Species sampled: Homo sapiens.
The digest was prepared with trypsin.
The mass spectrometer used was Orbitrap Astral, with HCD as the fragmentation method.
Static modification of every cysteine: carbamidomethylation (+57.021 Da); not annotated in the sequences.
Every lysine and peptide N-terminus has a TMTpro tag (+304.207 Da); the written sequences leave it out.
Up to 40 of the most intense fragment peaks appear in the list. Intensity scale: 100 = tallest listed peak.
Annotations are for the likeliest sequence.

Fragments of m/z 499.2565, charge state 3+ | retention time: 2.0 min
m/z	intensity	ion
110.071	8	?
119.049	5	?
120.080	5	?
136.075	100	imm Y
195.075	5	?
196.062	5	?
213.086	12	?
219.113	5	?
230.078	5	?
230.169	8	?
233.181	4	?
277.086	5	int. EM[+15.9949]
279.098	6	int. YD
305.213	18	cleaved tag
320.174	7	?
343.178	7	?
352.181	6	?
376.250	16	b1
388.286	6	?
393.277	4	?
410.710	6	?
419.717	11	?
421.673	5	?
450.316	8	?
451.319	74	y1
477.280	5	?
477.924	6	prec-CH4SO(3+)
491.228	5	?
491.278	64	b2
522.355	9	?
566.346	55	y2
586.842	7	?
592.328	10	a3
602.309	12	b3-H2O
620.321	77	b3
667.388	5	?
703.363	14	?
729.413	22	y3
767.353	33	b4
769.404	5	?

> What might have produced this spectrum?
ADEM[+15.9949]YDK, 99%